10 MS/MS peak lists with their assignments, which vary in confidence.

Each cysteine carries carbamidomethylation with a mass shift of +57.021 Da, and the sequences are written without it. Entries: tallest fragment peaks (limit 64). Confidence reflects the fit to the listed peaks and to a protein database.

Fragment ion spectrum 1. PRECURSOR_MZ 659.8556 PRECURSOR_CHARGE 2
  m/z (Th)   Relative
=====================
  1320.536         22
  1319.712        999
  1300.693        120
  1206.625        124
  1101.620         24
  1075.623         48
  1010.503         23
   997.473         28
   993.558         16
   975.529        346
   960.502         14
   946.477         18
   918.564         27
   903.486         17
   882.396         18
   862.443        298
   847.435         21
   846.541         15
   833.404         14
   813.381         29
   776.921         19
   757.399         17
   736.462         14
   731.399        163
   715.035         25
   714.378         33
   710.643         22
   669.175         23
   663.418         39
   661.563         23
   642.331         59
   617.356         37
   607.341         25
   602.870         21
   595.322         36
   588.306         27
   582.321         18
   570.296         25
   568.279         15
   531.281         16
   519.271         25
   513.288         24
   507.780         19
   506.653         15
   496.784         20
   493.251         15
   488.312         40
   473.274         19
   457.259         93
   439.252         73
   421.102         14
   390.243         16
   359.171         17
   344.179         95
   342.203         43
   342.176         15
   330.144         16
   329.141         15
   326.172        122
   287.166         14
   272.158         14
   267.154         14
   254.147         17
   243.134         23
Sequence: EK[+86.0368]IMNESILR
Match probability: 90%
Precursor error: +0.3 ppm
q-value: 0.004
Measured neutral mass: 1317.697 Da
Assignments: 326.172 [b2-H2O] | 344.179 [b2] | 359.171 [int(IMN)] | 439.252 [b3-H2O] | 457.259 [b3] | 488.312 [y4] | 570.296 [b4-H2O] | 588.306 [b4] | 595.322 [y9^2] | 617.356 [y5] | 714.378 [y6-NH3] | 731.399 [y6] | 813.381 [b6-H2O] | 862.443 [y7] | 975.529 [y8]

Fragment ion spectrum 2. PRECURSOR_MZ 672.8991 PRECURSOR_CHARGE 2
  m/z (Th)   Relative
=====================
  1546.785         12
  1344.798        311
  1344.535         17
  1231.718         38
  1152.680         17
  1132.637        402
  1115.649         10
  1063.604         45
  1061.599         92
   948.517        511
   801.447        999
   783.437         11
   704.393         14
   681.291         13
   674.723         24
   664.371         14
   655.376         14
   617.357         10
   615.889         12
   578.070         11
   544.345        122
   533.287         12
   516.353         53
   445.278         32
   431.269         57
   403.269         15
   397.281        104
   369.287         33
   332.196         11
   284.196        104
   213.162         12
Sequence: IVALFPK[+86.0368]DISR
Match probability: 90%
Precursor error: +1.8 ppm
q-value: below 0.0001
Measured neutral mass: 1343.784 Da
Assignments: 213.162 [b2] | 284.196 [b3] | 332.196 [int(ALF)] | 369.287 [a4] | 397.281 [b4] | 431.269 [int(VALF)] | 516.353 [a5] | 544.345 [b5] | 704.393 [y5] | 783.437 [y6-H2O] | 801.447 [y6] | 948.517 [y7] | 1061.599 [y8] | 1132.637 [y9] | 1344.798 [precursor]

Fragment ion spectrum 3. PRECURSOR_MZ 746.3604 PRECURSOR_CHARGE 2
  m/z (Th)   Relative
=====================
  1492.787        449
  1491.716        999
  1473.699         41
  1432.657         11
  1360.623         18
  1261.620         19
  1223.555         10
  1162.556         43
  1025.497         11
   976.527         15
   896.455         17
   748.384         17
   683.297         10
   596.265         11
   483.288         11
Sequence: TEVHESYYK[+86.0368]HL
Match probability: 40%
Measured neutral mass: 1490.706 Da
Assignments: 483.288 [y3] | 596.265 [b5] | 683.297 [b6] | 896.455 [y6] | 1025.497 [y7] | 1162.556 [y8] | 1223.555 [b9] | 1261.620 [y9] | 1360.623 [b10] | 1491.716 [precursor]

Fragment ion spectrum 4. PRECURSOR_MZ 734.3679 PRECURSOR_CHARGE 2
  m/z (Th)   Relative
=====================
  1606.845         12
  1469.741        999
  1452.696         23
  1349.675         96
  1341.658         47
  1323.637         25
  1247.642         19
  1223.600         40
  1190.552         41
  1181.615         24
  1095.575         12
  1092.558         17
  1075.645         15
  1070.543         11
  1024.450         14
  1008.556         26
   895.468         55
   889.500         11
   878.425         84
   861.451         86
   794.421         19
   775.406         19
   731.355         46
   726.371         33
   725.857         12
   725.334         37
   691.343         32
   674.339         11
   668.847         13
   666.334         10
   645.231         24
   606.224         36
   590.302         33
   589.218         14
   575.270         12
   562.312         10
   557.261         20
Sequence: MLMK[+86.0368]FGDDPVTK
Match probability: 40%
Measured neutral mass: 1466.721 Da
Assignments: 562.312 [a4] | 590.302 [b4] | 668.847 [y11^2] | 674.339 [y6] | 725.857 [precursor-NH3^2] | 731.355 [y7] | 878.425 [y8] | 1024.450 [b8] | 1092.558 [y9] | 1223.600 [y10]

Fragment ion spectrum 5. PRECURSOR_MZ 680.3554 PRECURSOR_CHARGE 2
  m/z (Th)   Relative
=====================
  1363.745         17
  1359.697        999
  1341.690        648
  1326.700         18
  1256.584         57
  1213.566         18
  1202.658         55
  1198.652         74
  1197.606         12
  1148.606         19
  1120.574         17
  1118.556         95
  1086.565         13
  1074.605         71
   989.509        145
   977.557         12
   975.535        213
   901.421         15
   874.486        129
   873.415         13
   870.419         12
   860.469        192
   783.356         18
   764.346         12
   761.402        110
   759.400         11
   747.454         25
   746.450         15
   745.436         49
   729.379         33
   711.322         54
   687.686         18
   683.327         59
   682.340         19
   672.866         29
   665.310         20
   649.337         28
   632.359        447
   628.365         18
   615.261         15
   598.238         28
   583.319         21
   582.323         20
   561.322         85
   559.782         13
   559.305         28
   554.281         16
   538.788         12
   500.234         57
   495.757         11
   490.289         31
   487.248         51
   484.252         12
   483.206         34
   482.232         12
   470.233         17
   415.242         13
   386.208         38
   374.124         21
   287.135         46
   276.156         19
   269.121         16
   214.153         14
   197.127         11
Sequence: QLEEDIAAK[+86.0368]EK
Match probability: 85%
Precursor error: +2.4 ppm
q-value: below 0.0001
Measured neutral mass: 1358.696 Da
Assignments: 214.153 [a2] | 276.156 [y2] | 483.206 [b4-NH3] | 490.289 [y3] | 500.234 [b4] | 559.782 [y9^2] | 561.322 [y4] | 598.238 [b5-NH3] | 615.261 [b5] | 632.359 [y5] | 711.322 [b6-NH3] | 745.436 [y6] | 860.469 [y7] | 870.419 [b8] | 989.509 [y8] | 1118.556 [y9] | 1359.697 [precursor]

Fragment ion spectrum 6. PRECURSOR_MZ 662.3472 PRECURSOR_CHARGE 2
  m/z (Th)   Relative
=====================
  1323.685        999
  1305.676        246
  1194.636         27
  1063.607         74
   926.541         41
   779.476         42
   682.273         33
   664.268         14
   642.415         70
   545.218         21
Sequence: EMHFHPK[+86.0368]ALK
Match probability: 85%
Precursor error: -0.5 ppm
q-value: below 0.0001
Measured neutral mass: 1322.680 Da
Assignments: 545.218 [b4] | 642.415 [y5] | 664.268 [b5-H2O] | 682.273 [b5] | 779.476 [y6] | 926.541 [y7] | 1063.607 [y8] | 1194.636 [y9] | 1323.685 [precursor]

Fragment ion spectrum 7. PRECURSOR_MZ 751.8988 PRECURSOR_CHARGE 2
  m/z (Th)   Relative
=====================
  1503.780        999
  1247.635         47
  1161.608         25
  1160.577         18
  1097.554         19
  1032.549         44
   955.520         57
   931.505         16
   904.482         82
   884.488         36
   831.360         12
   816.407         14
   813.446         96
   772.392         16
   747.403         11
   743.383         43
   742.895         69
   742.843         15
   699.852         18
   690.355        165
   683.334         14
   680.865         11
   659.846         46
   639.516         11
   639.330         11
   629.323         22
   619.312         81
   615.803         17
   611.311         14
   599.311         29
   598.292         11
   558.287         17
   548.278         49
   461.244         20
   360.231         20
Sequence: ALASQQK[+86.0368]AASAQSR
Match probability: 90%
Precursor error: -1.2 ppm
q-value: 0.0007
Measured neutral mass: 1501.783 Da
Termini: one end was not made by the enzyme
Assignments: 461.244 [y4] | 548.278 [y5] | 558.287 [int(SQQK[+86.0368])] | 599.311 [b6] | 615.803 [y11-NH3^2] | 619.312 [y6] | 659.846 [y12^2] | 690.355 [y7] | 742.895 [precursor-H2O^2] | 743.383 [precursor-NH3^2] | 813.446 [b7] | 884.488 [b8] | 904.482 [y8] | 955.520 [b9] | 1032.549 [y9] | 1247.635 [y11]

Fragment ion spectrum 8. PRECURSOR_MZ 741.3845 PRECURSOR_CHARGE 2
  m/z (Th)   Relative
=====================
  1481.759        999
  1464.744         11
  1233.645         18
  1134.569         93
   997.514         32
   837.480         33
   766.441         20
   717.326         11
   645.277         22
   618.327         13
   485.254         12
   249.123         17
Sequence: TFVHCATIYK[+86.0368]R
Match probability: 85%
Precursor error: +3.2 ppm
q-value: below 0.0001
Measured neutral mass: 1480.754 Da
Assignments: 249.123 [b2] | 485.254 [b4] | 645.277 [b5] | 766.441 [y5] | 837.480 [y6] | 997.514 [y7] | 1134.569 [y8] | 1233.645 [y9] | 1481.759 [precursor]

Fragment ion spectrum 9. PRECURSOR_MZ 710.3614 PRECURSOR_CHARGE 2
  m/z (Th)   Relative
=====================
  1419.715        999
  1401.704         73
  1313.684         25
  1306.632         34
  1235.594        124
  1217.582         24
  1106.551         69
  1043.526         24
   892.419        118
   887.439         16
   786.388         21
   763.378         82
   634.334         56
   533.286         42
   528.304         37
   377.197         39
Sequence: LAEK[+86.0368]EETGVAMR
Match probability: 90%
Precursor error: +0.5 ppm
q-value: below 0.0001
Measured neutral mass: 1418.708 Da
Assignments: 377.197 [y3] | 528.304 [b4] | 533.286 [y5] | 634.334 [y6] | 763.378 [y7] | 786.388 [b6] | 887.439 [b7] | 892.419 [y8] | 1043.526 [b9] | 1106.551 [y9] | 1217.582 [y10-H2O] | 1235.594 [y10] | 1306.632 [y11] | 1419.715 [precursor]

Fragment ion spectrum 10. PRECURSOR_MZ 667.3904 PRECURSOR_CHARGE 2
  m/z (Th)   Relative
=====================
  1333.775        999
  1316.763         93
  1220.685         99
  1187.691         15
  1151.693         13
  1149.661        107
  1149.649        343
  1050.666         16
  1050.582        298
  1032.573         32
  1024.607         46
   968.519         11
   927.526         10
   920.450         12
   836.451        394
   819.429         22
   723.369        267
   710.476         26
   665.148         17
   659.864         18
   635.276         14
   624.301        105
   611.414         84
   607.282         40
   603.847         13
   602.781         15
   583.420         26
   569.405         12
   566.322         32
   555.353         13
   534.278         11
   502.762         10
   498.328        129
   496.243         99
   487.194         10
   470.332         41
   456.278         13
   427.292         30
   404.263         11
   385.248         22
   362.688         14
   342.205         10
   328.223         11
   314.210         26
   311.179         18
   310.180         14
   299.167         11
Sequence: IAVK[+86.0368]IVQDAYK
Match probability: 90%
Precursor error: +0.7 ppm
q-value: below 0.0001
Measured neutral mass: 1332.766 Da
Assignments: 310.180 [y2] | 314.210 [int(VK[+86.0368])] | 328.223 [int(K[+86.0368]I)] | 385.248 [int(AVK[+86.0368])] | 427.292 [int(VK[+86.0368]I)] | 470.332 [a4] | 496.243 [y4] | 498.328 [b4] | 555.353 [int(K[+86.0368]IVQ)] | 566.322 [y9-H2O^2] | 583.420 [a5] | 607.282 [y5-NH3] | 611.414 [b5] | 624.301 [y5] | 710.476 [b6] | 723.369 [y6] | 819.429 [y7-NH3] | 836.451 [y7] | 1024.607 [b9] | 1032.573 [y8-H2O] | 1050.582 [y8] | 1149.649 [y9] | 1220.685 [y10] | 1333.775 [precursor]

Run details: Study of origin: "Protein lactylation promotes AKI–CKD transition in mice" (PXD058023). The sample was sourced from Mus musculus. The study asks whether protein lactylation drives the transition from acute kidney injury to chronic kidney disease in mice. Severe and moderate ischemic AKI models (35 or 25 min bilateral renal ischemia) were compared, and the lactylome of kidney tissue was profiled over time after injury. Proteolysis: trypsin. These spectra were measured on timsTOF Pro. Where isotope peaks gave a fragment's charge, it was converted to its singly charged m/z.